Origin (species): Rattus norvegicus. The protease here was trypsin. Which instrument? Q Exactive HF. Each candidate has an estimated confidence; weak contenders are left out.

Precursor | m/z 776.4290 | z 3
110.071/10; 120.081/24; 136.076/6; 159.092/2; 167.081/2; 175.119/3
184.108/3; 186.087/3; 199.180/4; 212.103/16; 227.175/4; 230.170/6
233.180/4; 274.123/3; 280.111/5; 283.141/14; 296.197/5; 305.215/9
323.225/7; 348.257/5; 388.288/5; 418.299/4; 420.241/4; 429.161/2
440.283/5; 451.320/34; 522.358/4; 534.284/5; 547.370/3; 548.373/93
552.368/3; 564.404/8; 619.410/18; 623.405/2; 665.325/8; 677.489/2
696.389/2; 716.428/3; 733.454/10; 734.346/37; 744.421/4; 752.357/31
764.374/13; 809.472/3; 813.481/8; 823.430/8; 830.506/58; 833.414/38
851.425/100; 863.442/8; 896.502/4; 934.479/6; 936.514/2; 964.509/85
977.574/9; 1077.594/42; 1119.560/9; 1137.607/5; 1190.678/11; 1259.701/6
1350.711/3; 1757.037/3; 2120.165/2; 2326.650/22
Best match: (+304.21)-DNMSVILIC(+57.02)FPNAPK(+304.21)
Confidence: 99%
Molecular formula: C92[13C]14H173N21[15N]4O28S2 | Monoisotopic mass: 2326.2674 Da | Intensity explained: 80% | Organism: Rattus norvegicus | Measured neutral mass: 2326.265 Da | Order not fixed by the main ion series: none
Annotated peaks: 851.425 is b5; 548.373 is y2; 964.509 is b6; 830.506 is y5; 1077.594 is b7; 833.414 is b5-H2O; 734.346 is b4-H2O; 451.320 is y1; 752.357 is b4; 120.081 is imm(F); 619.410 is y3; 212.103 is internal PN; 283.141 is internal PNA; 1190.678 is b8; 733.454 is y4; 977.574 is y6; 305.215 is whole tag; 665.325 is b3; 813.481 is y5-NH3; 823.430 is a5; 1137.607 is y7; 534.284 is b2; 420.241 is b1; 199.180 is internal IL-CO; 227.175 is internal IL; 1350.711 is b9; 186.087 is internal NA; 274.123 is internal IC(+57.02); 716.428 is y4-NH3; 184.108 is internal PN-CO; 936.514 is a6